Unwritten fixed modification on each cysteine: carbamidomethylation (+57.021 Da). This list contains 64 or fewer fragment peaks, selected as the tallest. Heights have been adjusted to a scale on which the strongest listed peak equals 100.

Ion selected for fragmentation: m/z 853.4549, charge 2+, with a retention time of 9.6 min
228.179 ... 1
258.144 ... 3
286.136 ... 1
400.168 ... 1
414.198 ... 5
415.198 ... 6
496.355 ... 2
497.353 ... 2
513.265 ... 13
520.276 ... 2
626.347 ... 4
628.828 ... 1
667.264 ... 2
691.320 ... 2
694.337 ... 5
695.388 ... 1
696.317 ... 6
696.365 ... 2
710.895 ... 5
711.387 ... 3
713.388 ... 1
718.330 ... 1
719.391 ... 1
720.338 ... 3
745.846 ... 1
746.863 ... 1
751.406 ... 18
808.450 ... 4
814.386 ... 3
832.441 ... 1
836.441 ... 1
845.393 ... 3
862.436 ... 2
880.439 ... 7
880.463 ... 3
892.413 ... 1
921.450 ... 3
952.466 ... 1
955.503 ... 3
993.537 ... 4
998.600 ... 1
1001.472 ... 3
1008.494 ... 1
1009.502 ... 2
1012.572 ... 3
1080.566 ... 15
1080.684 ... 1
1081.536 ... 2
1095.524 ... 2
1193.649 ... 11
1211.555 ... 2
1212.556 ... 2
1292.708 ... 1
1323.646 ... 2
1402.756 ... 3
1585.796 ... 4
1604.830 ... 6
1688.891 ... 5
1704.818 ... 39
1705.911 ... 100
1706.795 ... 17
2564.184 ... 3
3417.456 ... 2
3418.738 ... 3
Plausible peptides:
1. VGLLIDSSQVSSGSQTK: highly likely
Chemical formula: C71H124N20O28
Monoisotopic mass: 1704.8894 Da
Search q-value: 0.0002
Protein match: von Willebrand factor A domain-containing protein 3A (Vwa3a, Q3UVV9)
Protein positions: 144-160
Organism: Mus musculus
Measured neutral mass: 1704.895 Da
Annotation:
228.179 ... 1 = n/a
258.144 ... 3 = n/a
286.136 ... 1 = n/a
400.168 ... 1 = n/a
414.198 ... 5 = n/a
415.198 ... 6 = n/a
496.355 ... 2 = b5+
497.353 ... 2 = n/a
513.265 ... 13 = n/a
520.276 ... 2 = y5+
626.347 ... 4 = n/a
628.828 ... 1 = n/a
667.264 ... 2 = n/a
691.320 ... 2 = n/a
694.337 ... 5 = y7+
695.388 ... 1 = n/a
696.317 ... 6 = n/a
696.365 ... 2 = n/a
710.895 ... 5 = n/a
711.387 ... 3 = n/a
713.388 ... 1 = n/a
718.330 ... 1 = n/a
719.391 ... 1 = n/a
720.338 ... 3 = n/a
745.846 ... 1 = n/a
746.863 ... 1 = n/a
751.406 ... 18 = n/a
808.450 ... 4 = n/a
814.386 ... 3 = n/a
832.441 ... 1 = n/a
836.441 ... 1 = n/a
845.393 ... 3 = n/a
862.436 ... 2 = n/a
880.439 ... 7 = n/a
880.463 ... 3 = n/a
892.413 ... 1 = n/a
921.450 ... 3 = y9+
952.466 ... 1 = n/a
955.503 ... 3 = n/a
993.537 ... 4 = n/a
998.600 ... 1 = n/a
1001.472 ... 3 = n/a
1008.494 ... 1 = y10+
1009.502 ... 2 = y10+ isotope
1012.572 ... 3 = b10+
1080.566 ... 15 = n/a
1080.684 ... 1 = n/a
1081.536 ... 2 = n/a
1095.524 ... 2 = y11+
1193.649 ... 11 = n/a
1211.555 ... 2 = n/a
1212.556 ... 2 = n/a
1292.708 ... 1 = n/a
1323.646 ... 2 = y13+
1402.756 ... 3 = n/a
1585.796 ... 4 = n/a
1604.830 ... 6 = n/a
1688.891 ... 5 = n/a
1704.818 ... 39 = n/a
1705.911 ... 100 = precursor+
1706.795 ... 17 = n/a
2564.184 ... 3 = n/a
3417.456 ... 2 = n/a
3418.738 ... 3 = n/a

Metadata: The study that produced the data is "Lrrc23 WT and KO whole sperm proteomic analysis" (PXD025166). Sample origin: Mus musculus. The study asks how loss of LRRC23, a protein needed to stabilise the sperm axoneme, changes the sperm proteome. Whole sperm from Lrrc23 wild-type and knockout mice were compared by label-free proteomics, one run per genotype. The peptides result from digestion with trypsin. The spectra were recorded on timsTOF Pro.